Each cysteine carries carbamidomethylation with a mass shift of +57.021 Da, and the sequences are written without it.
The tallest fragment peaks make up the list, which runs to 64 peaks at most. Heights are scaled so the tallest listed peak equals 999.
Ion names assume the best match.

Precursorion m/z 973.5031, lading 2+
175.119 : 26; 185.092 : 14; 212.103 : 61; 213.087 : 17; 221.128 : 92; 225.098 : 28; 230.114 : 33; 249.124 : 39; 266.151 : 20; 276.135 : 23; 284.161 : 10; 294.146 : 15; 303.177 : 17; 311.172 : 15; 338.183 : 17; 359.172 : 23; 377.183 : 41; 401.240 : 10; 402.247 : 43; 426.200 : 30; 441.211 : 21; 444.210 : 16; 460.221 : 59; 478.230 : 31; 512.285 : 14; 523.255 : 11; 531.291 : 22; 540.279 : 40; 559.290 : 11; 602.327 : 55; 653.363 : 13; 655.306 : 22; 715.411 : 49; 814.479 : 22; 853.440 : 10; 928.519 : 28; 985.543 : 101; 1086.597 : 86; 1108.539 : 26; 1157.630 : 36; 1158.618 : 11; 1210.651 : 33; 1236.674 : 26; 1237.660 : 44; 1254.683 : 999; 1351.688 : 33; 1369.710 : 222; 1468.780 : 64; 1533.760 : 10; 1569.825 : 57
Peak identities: y1 175.119; y2 303.177; y3 402.247; y4 531.291; y5 602.327; y6 715.411; y7 814.479; y8 928.519; y9 985.543; y10 1086.597; y11 1157.630; y12 1254.683; y13 1369.710; y14 1468.780; y15 1569.825; b2 249.124; b3 377.183; b4 478.230; y12-H2O 1236.674; y12-NH3 1237.660; y13-H2O 1351.688; b3-H2O 359.172; b4-H2O 460.221; b5-H2O 559.290; a2 221.128; internal DP-CO 185.092; internal QT-H2O 212.103; internal DP 213.087; internal QT 230.114; internal FQ 276.135; internal PATGN 441.211; internal QTVD 444.210; internal PATGNV 540.279
Proposed sequence: TFQTVDPATGNVIAEVQR
P(correct): 0.99
Next best: none
Monoisotopic mass: 1944.9905 Da
Mass error: +0.6 ppm
Bond coverage: 16 of 17
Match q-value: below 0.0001
Residues the ladder does not order: T1-F2

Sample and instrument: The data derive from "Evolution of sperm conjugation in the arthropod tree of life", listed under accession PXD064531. Conditions of this sample: organism: Cuerna striata; material: spermatostyles (pooled from several males); extract: SDS-PAGE gel slice, in-gel tryptic digest; fraction: gel slice 2. Protease for the digest: trypsin. Measurements were performed with Orbitrap Fusion Lumos as the instrument.